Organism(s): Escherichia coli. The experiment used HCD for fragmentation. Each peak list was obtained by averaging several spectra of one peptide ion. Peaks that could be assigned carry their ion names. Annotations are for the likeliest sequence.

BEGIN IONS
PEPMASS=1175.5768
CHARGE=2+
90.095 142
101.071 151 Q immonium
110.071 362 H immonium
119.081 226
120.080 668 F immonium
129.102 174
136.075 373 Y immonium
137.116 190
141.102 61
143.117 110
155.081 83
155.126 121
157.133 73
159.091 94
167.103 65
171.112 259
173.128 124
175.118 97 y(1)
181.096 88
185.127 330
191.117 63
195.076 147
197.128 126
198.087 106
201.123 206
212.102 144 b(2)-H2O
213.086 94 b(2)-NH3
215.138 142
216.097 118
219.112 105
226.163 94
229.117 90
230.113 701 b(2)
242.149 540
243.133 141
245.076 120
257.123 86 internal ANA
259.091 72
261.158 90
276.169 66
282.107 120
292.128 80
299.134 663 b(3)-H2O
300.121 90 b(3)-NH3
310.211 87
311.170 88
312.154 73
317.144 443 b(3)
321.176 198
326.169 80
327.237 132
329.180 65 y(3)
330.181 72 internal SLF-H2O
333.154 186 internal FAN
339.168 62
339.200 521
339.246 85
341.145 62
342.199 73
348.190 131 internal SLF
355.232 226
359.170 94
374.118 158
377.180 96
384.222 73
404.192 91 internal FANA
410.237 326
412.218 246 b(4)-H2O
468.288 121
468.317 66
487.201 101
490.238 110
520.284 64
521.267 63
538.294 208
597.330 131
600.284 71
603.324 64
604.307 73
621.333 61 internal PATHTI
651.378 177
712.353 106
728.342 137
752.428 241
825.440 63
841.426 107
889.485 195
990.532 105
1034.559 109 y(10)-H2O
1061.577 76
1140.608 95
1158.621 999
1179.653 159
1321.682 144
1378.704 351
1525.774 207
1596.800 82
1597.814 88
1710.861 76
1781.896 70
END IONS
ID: TQSLFANAF[Deamidated]GYPATHTIQ[Deamidated]APGR
Estimated confidence: speculative
Alternative assignments: TQSLFAN[Deamidated]AF[Deamidated]GYPATHTIQAPGR, speculative
These differ only in where the modification sits.